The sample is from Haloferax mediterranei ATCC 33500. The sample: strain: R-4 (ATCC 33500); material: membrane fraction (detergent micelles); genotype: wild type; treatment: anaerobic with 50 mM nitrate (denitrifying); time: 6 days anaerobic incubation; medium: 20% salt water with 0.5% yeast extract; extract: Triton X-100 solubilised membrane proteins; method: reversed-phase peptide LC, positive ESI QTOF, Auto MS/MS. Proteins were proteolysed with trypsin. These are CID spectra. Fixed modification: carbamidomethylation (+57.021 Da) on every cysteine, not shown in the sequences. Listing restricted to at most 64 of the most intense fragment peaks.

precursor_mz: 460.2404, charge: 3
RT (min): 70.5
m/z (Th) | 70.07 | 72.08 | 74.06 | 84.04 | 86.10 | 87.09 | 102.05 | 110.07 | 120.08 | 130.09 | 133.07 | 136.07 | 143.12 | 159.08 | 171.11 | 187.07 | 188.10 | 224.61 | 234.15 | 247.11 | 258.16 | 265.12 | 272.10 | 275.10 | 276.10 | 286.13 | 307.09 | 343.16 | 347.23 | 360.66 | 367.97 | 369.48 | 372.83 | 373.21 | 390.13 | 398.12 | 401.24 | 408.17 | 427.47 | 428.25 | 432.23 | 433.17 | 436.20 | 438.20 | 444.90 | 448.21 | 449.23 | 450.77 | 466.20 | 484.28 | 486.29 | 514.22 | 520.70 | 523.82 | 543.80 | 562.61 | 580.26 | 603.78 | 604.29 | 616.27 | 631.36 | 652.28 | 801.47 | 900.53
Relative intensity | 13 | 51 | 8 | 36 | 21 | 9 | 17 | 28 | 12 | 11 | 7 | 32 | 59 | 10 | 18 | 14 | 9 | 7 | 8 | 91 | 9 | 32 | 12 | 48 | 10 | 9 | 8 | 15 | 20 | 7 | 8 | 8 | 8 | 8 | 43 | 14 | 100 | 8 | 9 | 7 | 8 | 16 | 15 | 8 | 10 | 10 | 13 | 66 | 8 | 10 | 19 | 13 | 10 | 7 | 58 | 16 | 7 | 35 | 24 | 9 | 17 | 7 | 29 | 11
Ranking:
  EYDAVGLFHLSK (near certain)
Explained intensity: 59%
Cleavages seen: 8 of 11
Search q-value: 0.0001
Protein: ATPase involved in flagella biogenesis (HFX_0016, I3R0K0)
Residues: 150-161
Organism: Haloferax mediterranei
Order not shown by the fragments: E1-Y2, G6-L7, S11-K12
Fragment assignments: 72.08: imm(V), 84.04: imm(E-H2O), 86.10: imm(L/I), 102.05: a1, 110.07: imm(H), 120.08: imm(F), 130.09: y1-NH3, 136.07: imm(Y), 143.12: AV-CO internal, 171.11: AV internal, 234.15: y2, 265.12: a2, 275.10: b2-H2O, 347.23: y3, 390.13: b3-H2O, 401.24: y7²⁺, 450.77: y8²⁺, 484.28: y4, 486.29: y9²⁺, 543.80: y10²⁺, 631.36: y5, 801.47: y7, 900.53: y8